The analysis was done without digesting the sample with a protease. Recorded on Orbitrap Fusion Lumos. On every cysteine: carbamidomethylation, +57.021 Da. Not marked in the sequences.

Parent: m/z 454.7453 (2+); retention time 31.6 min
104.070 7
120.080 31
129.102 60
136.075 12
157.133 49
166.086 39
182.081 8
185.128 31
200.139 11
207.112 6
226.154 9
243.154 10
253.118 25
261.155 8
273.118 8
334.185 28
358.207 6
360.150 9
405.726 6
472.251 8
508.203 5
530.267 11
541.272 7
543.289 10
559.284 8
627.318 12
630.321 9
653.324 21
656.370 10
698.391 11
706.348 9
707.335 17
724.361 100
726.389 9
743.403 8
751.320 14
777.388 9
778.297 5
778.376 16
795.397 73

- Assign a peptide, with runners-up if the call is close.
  {"LAAKSGQSF": "very high, 99%"}

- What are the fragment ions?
  immonium F 120.080, a2 157.133, y1 166.086, b2 185.128, internal-AK 200.139, y2 253.118, internal-SGQ 273.118, internal-AAKS 358.207, internal-SGQS 360.150, y5-NH3 508.203, y6 653.324, b7 656.370, y7-H2O 706.348, y7-NH3 707.335, y7 724.361, b8 743.403, y8-H2O 777.388, y8-NH3 778.376, y8 795.397

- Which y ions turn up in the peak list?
  y1, y2, y6, y7 and y8.

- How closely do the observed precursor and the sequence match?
  The calculated m/z comes out at 454.7454, for an error of -0.3 ppm.